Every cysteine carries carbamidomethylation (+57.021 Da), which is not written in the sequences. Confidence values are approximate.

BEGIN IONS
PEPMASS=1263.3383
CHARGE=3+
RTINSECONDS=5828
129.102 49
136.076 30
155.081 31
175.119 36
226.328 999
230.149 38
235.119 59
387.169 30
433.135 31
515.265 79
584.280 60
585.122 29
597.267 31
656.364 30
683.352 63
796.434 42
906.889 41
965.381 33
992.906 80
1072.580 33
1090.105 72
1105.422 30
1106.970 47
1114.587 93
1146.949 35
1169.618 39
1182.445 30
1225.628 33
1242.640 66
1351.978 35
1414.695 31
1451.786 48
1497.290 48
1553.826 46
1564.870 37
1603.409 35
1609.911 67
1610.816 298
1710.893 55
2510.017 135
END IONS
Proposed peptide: VYSPHVLNLTLVDLPGMTKVPVGDQPPDIEFQIR
Chance of being right: 90%
Modified residues: none; Elemental formula: C173H275N43O50S; Error: -2.3 ppm; Matched intensity: 32%; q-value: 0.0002; Observed mass: 3786.993 Da; Stretches of unproven order: V1-S3, P4-H5, N8-D13, P15-V20, P21-V22, G23-D24, P26-I33
Interpreted peaks: imm(Y) at 136.076; y1+ at 175.119; PGMT internal at 387.169; PGMTK internal at 515.265; b5+ at 584.280; b6+ at 683.352; b7+ at 796.434; y9+ at 1114.587; y31+++ at 1146.949; y10-NH3+ at 1225.628; y10+ at 1242.640; y12+ at 1414.695; b13+ at 1451.786; b14+ at 1564.870; y14+ at 1610.816

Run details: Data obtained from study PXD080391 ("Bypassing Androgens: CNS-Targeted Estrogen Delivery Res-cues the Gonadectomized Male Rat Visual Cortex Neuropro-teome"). Sampled organism(s): Rattus norvegicus. Visual cortex homogenized in 8 M urea, reduced, alkylated, trypsin digested, C18 cleanup; nanoLC on PepMap Neo C18 with Orbitrap Exploris 480, positive mode, DDA (90 min gradient) and DIA (60 min, variable 8 m/z windows). Conditions of this sample: strain: Brown Norway; material: visual cortex; treatment: orchiectomy. Proteins were proteolysed with trypsin. Tandem mass spectra were obtained on Orbitrap Exploris 480.